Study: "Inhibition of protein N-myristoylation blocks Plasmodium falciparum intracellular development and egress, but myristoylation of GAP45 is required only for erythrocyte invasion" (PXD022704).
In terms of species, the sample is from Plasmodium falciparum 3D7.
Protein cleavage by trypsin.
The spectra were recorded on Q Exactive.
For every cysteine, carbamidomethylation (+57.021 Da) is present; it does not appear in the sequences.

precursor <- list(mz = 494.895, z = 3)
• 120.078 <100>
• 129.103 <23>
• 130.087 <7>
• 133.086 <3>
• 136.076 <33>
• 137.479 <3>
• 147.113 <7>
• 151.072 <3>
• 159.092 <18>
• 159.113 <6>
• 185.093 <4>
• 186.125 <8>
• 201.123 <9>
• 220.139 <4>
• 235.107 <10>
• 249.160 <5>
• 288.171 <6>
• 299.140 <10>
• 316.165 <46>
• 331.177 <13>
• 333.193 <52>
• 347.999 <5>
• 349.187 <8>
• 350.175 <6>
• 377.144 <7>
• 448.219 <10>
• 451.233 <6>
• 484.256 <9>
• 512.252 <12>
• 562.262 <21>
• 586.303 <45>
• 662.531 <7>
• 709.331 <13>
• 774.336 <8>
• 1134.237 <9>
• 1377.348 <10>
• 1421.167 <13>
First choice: GKYYFDFNDWK
Reliability: very high, 99%
Modifications: none
Chemical formula: C73H91N15O19
Calculated mass: 1481.6616 Da
Matched intensity: 52%
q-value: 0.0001
Source protein: Calcium-dependent protein kinase 1 (CDPK1, P62344)
Protein positions: 282-292
Neutral mass: 1481.663 Da
Order not fixed by the main ion series: G1-K2, F5-D6
Fragment assignments:
• 120.078 <100> <n/a>
• 129.103 <23> <y1-18>
• 130.087 <7> <y1-17>
• 133.086 <3> <n/a>
• 136.076 <33> <Imm-Y>
• 137.479 <3> <n/a>
• 147.113 <7> <y1>
• 151.072 <3> <n/a>
• 159.092 <18> <Imm-W>
• 159.113 <6> <n/a>
• 185.093 <4> <n/a>
• 186.125 <8> <b2>
• 201.123 <9> <n/a>
• 220.139 <4> <n/a>
• 235.107 <10> <n/a>
• 249.160 <5> <n/a>
• 288.171 <6> <n/a>
• 299.140 <10> <n/a>
• 316.165 <46> <y2-17>
• 331.177 <13> <b3-18>
• 333.193 <52> <y2>
• 347.999 <5> <n/a>
• 349.187 <8> <b3>
• 350.175 <6> <n/a>
• 377.144 <7> <internal DFN>
• 448.219 <10> <y3>
• 451.233 <6> <n/a>
• 484.256 <9> <a4>
• 512.252 <12> <b4>
• 562.262 <21> <y4>
• 586.303 <45> <n/a>
• 662.531 <7> <n/a>
• 709.331 <13> <y5>
• 774.336 <8> <n/a>
• 1134.237 <9> <n/a>
• 1377.348 <10> <n/a>
• 1421.167 <13> <n/a>